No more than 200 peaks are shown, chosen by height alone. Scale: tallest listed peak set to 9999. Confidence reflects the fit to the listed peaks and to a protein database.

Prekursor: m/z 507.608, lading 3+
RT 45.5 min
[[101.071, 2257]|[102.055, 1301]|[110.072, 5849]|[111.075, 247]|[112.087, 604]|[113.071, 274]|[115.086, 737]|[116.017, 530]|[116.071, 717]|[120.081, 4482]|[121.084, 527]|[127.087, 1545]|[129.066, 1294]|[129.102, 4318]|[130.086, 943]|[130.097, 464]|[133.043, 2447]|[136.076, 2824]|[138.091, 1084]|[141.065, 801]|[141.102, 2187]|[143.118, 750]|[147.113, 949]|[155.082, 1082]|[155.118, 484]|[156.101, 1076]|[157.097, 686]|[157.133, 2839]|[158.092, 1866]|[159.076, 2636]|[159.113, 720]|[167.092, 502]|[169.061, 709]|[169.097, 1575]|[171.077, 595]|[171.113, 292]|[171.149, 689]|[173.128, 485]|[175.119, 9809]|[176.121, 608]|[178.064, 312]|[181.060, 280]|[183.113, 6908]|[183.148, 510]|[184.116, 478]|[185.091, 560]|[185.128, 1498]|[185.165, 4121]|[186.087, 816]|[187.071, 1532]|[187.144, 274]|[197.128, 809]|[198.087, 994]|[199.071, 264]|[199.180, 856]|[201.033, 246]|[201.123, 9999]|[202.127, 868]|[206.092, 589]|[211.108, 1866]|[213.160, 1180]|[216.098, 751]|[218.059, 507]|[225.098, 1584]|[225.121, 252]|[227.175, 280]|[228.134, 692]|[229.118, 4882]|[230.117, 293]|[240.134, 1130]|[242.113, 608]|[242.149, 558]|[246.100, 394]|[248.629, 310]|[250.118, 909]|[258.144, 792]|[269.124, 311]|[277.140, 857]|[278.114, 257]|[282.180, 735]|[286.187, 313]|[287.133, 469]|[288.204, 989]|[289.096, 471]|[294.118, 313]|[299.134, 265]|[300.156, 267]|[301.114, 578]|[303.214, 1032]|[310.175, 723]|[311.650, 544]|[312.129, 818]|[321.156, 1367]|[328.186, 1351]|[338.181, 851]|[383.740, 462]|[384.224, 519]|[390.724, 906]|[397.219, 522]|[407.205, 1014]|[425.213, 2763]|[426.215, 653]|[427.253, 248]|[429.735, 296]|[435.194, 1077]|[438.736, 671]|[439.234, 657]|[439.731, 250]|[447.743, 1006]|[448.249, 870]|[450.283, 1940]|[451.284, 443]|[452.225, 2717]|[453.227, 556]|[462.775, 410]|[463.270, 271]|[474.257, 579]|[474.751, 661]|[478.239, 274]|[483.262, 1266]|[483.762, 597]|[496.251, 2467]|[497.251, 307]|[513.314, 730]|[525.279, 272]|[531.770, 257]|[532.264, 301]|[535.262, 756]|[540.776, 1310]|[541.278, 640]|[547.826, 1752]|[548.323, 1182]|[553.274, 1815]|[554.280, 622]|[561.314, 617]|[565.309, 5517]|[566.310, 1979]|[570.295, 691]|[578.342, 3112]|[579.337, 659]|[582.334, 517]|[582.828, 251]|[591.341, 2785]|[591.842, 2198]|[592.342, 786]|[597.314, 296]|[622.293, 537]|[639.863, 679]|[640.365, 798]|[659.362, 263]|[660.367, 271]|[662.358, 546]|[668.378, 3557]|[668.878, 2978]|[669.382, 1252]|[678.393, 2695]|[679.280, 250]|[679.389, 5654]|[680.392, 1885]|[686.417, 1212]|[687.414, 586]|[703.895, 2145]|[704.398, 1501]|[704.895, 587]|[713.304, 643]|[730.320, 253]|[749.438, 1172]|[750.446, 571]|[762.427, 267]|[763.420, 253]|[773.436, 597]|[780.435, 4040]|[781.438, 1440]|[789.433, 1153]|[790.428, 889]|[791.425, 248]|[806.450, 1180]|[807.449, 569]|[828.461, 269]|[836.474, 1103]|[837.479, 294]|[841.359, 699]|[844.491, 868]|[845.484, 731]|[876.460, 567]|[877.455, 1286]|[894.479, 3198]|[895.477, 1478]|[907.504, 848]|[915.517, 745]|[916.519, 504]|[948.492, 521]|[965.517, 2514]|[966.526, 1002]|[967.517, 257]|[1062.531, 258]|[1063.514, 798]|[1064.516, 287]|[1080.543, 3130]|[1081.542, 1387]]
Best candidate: EVVLDANTTQFKR (confidence 99%)
Molecular formula: C66H109N19O22; Intensity explained: 37%; Backbone bonds with an ion: 11 of 12; From protein: 1-phosphatidylinositol 4,5-bisphosphate phosphodiesterase beta-3 (PLCB3, Q01970); Position in protein: 1070-1082; Taxon: Homo sapiens; Precursor neutral mass: 1519.802 Da; Residues whose order the peaks leave open: E1-V2
Peak labels:
- 101.071: immonium Q
- 102.055: a1
- 112.087: immonium R-NH3
- 120.081: immonium F
- 121.084: immonium F isotope
- 158.092: y1-NH3
- 175.119: y1
- 176.121: y1 isotope
- 201.123: a2
- 202.127: a2 isotope
- 211.108: b2-H2O
- 229.118: b2
- 269.124: int. ANT-H2O
- 286.187: y2-NH3
- 287.133: int. ANT
- 300.156: int. LDA
- 301.114: int. DAN
- 303.214: y2
- 310.175: b3-H2O
- 328.186: b3
- 390.724: y6++
- 427.253: int. VVLD
- 438.736: y7-H2O++
- 439.234: y7-H2O++ isotope
- 447.743: y7++
- 448.249: y7++ isotope
- 450.283: y3
- 451.284: y3 isotope
- 474.257: y8-H2O++
- 474.751: y8-NH3++
- 483.262: y8++
- 483.762: y8++ isotope
- 531.770: y9-H2O++
- 532.264: y9-NH3++
- 540.776: y9++
- 541.278: y9++ isotope
- 561.314: y4-NH3
- 578.342: y4
- 597.314: y10++
- 662.358: y5-NH3
- 679.389: y5
- 680.392: y5 isotope
- 762.427: y6-H2O
- 780.435: y6
- 781.438: y6 isotope
- 876.460: y7-H2O
- 877.455: y7-NH3
- 894.479: y7
- 895.477: y7 isotope
- 948.492: y8-NH3
- 965.517: y8
- 966.526: y8 isotope
- 1062.531: y9-H2O
- 1063.514: y9-NH3
- 1064.516: y9-NH3 isotope
- 1080.543: y9
- 1081.542: y9 isotope

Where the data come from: Sample source (organism): Homo sapiens. The sample: strain: HUVEC (primary human umbilical vein endothelial cells); material: endothelial cells; treatment: interleukin 1-beta; extract: cytoplasmic fraction; method: Q Exactive, data-dependent acquisition, label-free. Proteins were subjected to digestion with trypsin. Acquired with HCD fragmentation.